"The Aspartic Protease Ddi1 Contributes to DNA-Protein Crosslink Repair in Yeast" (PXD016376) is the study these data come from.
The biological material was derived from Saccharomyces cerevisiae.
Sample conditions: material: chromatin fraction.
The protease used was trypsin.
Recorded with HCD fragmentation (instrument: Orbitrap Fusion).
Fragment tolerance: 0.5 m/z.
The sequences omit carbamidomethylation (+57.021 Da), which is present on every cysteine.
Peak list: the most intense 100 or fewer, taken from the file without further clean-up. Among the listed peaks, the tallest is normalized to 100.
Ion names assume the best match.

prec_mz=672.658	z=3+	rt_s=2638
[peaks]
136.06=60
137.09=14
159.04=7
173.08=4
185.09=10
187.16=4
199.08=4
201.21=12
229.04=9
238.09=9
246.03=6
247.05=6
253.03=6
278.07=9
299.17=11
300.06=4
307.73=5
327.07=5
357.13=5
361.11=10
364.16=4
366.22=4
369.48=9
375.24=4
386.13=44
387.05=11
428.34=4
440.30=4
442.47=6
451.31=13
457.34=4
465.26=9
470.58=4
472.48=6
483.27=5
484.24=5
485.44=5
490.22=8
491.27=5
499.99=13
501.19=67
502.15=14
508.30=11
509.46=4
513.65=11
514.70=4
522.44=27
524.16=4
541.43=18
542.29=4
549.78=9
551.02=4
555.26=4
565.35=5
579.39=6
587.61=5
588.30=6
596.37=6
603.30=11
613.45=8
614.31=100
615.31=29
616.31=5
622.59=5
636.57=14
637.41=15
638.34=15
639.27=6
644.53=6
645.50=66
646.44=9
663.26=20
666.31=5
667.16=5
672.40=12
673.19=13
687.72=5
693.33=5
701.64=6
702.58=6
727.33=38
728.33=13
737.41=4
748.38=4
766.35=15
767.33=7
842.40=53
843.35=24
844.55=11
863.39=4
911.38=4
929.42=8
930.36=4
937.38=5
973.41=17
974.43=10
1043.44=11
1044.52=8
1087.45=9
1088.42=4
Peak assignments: y_1 (185.09) | y_2 (299.17) | y_3 (386.13) | y_4 (501.19) | y_5 (614.31) | y_6 (727.33) | y_6++ (364.16) | y_7 (842.40) | y_8 (973.41) | y_9 (1087.45) | b_2 (238.09) | b_3 (375.24) | b_4 (490.22) | b_5 (603.30) | b_6 (766.35) | b_7 (929.42) | b_7++ (465.26) | b_8 (1043.44) | b_8++ (522.44) | b_10++ (645.50) | b_3-H2O (357.13) | b_6-H2O (748.38) | b_7-H2O (911.38) | imm(Y) (136.06) | y_3 M+1 (387.05) | y_4 M+1 (502.15) | y_5 M+1 (615.31) | y_6 M+1 (728.33) | b_6 M+1 (767.33) | y_7 M+1 (843.35) | b_7 M+1 (930.36) | y_8 M+1 (974.43) | b_8 M+1 (1044.52) | y_9 M+1 (1088.42)
Proposed sequence: TK[Label:13C(6)15N(2)]HDLYYNMDILDSNR[Label:13C(6)15N(4)]
Assignment confidence: very high
Modified residues: a heavy SILAC label on K2 and a heavy SILAC label on R16 | Calculated monoisotopic mass: 2014.9537 Da | Matched intensity: 60% | Bonds covered: 14 of 15 | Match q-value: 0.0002